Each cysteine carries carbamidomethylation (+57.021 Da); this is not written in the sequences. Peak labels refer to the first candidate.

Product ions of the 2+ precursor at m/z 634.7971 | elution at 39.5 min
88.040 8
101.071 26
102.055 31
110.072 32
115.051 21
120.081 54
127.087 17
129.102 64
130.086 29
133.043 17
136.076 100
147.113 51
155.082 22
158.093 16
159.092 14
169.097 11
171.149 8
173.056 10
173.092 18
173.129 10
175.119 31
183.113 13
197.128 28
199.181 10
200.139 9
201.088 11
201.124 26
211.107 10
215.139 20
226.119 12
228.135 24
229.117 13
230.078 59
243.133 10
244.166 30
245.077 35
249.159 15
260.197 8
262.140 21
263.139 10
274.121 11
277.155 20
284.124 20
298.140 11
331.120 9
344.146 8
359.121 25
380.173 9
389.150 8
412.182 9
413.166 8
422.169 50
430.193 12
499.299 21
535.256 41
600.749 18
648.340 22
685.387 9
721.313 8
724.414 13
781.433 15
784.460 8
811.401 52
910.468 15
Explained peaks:
* 147.113 = y1 +K
* 262.140 = y2 +D
* 422.169 = y3 +C
* 535.256 = y4 +L
* 648.340 = y5 +L
* 811.401 = y6 +Y
* 910.468 = y7 +V
* 115.051 = b2 +GG
* 230.078 = b3 +D
* 359.121 = b4 +E
* 129.102 = y1-H2O
* 130.086 = y1-NH3
* 344.146 = internal-DEV
* 389.150 = internal-LCD
* 88.040 = imm. D
* 102.055 = imm. E
* 133.043 = imm. C(cam)
* 136.076 = imm. Y
Likeliest peptide: GGDEVYLLCDK
Estimated confidence: almost certain
Mods: only the fixed ones; Molecular formula: C54H85N13O20S; Bonds covered: 9 of 10; Organism: Homo sapiens

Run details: The material is from Homo sapiens. Recorded for this sample: strain: UM-UC-3; material: cultured cells; genotype: HDAC5 overexpression (lentiviral); health: urothelial carcinoma; medium: DMEM GlutaMAX with 10% fetal calf serum. Protease for the digest: trypsin. These are HCD spectra acquired on Q Exactive.